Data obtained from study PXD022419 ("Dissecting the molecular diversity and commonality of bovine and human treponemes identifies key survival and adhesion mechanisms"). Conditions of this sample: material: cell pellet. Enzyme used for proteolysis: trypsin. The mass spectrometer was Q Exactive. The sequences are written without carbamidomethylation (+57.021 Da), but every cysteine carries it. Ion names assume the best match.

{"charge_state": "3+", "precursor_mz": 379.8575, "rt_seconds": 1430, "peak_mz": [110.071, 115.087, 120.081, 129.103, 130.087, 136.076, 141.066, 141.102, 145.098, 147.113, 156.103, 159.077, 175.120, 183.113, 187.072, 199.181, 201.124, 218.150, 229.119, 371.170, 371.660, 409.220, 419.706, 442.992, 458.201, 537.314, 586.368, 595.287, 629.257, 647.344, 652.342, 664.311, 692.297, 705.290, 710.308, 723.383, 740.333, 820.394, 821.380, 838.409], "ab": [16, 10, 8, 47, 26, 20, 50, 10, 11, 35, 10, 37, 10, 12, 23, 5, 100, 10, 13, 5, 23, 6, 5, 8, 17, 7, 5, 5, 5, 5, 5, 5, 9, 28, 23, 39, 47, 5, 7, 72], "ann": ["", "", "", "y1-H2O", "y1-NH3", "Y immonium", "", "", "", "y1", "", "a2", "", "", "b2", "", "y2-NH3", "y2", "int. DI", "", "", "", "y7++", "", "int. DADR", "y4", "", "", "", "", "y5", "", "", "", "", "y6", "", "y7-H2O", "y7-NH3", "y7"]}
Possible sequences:
1. ADIDADRYAK, probability 0.98
Chemical formula: C48H76N14O18
Precursor error: +3.9 ppm
Backbone bonds with an ion: 7 of 9
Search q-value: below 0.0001
Order taken from the database: A1-D2, R7-Y8